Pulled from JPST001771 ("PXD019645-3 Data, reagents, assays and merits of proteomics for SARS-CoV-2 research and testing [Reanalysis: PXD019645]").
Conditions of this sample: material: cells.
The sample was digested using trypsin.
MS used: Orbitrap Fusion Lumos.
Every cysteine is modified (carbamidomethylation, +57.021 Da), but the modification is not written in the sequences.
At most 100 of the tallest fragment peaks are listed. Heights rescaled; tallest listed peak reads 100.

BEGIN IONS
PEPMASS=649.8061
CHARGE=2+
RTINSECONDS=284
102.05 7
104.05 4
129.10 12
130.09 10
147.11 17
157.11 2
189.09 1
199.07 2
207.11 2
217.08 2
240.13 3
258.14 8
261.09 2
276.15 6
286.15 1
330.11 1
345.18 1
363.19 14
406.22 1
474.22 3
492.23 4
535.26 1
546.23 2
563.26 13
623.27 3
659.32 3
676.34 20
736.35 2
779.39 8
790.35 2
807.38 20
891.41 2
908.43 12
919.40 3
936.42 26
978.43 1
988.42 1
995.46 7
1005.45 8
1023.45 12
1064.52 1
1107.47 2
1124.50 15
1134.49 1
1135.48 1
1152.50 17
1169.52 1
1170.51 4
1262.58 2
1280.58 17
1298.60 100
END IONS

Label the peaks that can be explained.
y1 147.11, y2 276.15, y3 363.19, y4 492.23, y5 623.27, y6 736.35, b4 563.26, b5 676.34, b6 807.38, b7 936.42, b8 1023.45, b9 1152.50, y1-H2O 129.10, y1-NH3 130.09, y2-H2O 258.14, y3-H2O 345.18, y4-H2O 474.22, y9-H2O 1124.50, b4-NH3 546.23, b5-NH3 659.32, b6-NH3 790.35, b7-NH3 919.40, b8-H2O 1005.45, b9-H2O 1134.49, b9-NH3 1135.48, a3 406.22, a4 535.26, a6 779.39, a7 908.43, a8 995.46, prec 1298.60, internal-ES-CO 189.09, internal-ES-H2O 199.07, internal-ES 217.08, internal-ME 261.09, Imm-E 102.05, Imm-M 104.05

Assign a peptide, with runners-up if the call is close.
1) RNYELMESEK: 99%

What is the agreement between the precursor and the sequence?
The calculated value is m/z 649.8059, and the resulting error is +0.3 ppm.

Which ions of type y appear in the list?
y1, y2, y3, y4, y5 and y6.

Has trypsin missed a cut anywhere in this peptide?
Yes; the enzyme missed 1, after R1.

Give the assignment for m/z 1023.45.
Peak at m/z 1023.45, assigned b8: the first 8 residues (RNYELMES), charge 1+.